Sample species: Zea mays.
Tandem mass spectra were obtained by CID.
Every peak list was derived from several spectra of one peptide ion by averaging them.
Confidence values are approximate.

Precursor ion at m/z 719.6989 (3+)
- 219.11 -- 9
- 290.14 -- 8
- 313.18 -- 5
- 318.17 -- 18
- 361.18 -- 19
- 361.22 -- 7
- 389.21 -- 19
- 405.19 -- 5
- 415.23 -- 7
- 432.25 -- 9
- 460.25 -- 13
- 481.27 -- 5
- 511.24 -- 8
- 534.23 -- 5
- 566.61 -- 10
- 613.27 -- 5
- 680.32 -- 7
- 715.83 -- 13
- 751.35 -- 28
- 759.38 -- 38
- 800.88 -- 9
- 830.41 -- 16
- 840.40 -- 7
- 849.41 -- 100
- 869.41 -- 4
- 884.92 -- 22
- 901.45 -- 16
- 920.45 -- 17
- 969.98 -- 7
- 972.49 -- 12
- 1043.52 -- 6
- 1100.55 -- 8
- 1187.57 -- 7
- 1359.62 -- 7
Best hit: FAVAAPVAAGDSGAAAAPKEEEK (99%)
Explained intensity: 89%; Bond coverage: 17 of 22; Residues whose order the peaks leave open: F1-A2, G10-D11, P18-K19, E21-K23
Marked peaks: y3+ 405.19, y4+ 534.23, y6+ 759.38, y7+ 830.41, y8+ 901.45, y9+ 972.49, y10+ 1043.52, y11+ 1100.55, y12+ 1187.57, y14+ 1359.62, y14++ 680.32, y15++ 715.83, y16++ 751.35, y17++ 800.88, y18++ 849.41, y19++ 884.92, y20++ 920.45, y21++ 969.98, b2+ 219.11, b3+ 318.17, b4+ 389.21, b5+ 460.25, y18-H2O++ 840.40, a4+ 361.22, a5+ 432.25, int AVAA 313.18, int PVAAGD 511.24, int PKEEE 613.27